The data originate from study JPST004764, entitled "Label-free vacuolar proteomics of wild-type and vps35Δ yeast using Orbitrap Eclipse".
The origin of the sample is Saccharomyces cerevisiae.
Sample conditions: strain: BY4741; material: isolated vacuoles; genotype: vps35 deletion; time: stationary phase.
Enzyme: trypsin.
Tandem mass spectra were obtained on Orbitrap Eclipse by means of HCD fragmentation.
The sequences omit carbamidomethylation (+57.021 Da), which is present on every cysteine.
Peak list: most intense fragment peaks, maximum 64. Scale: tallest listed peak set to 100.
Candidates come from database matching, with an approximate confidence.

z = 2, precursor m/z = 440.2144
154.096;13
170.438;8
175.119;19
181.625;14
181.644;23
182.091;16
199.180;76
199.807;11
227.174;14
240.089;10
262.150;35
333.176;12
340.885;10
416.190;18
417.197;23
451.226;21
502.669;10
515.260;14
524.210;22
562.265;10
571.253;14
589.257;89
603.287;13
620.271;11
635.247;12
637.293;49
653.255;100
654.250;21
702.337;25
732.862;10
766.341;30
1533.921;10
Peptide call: LIEM(+15.99)DSR
Confidence: very strong
Mods: oxidation on M4
Calculated monoisotopic mass: 878.4168 Da
Precursor error: -2.9 ppm
Bonds covered: 5 of 6
Source protein: Chromatin structure-remodeling complex protein RSC6 (RSC6, P25632)
Protein's organism: Saccharomyces cerevisiae
Peak identities: 653.255: y5, 589.257: y5-CH4SO, 199.180: a2, 262.150: y2, 766.341: y6, 702.337: y6-CH4SO, 524.210: y4, 175.119: y1, 227.174: b2, 635.247: y5-H2O